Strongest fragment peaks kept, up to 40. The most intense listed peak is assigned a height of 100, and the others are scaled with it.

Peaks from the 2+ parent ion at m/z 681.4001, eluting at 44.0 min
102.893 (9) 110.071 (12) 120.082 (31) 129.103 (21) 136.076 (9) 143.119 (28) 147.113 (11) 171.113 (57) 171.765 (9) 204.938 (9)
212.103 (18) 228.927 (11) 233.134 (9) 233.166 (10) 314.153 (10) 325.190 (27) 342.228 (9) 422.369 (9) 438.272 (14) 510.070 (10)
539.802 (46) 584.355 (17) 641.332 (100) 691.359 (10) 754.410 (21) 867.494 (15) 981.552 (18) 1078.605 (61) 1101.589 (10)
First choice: AVLPNLLPYFSK
Chance of being right: 99%
Other candidates: -
Molecular formula: C67H104N14O16
Precursor mass error: +7.5 ppm
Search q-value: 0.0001
Protein match: NADPH-dependent FMN reductase (C3Y92_00115, A0A4P6HF02)
Measured neutral mass: 1360.786 Da
Peaks accounted for: 147.113 = y1, 641.332 = y5, 754.410 = y6, 867.494 = y7, 981.552 = y8, 1078.605 = y9, 539.802 = y9++, 171.113 = b2, 129.103 = y1-H2O, 143.119 = a2, 212.103 = int. PN, 325.190 = int. LPN, 438.272 = int. LPNL, 120.082 = immonium F, 136.076 = immonium Y

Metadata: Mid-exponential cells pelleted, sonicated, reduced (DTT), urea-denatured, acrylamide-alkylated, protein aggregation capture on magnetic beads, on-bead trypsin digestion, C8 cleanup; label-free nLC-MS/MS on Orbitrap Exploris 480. Sample conditions: material: cells; genotype: wild type; treatment: electron donor: methanol; dose: 20 mM; medium: sulfate basal medium with cobalt and vitamin B12; time: mid-exponential phase. Digestion: trypsin. Spectra from Orbitrap Exploris 480, fragmentation method HCD.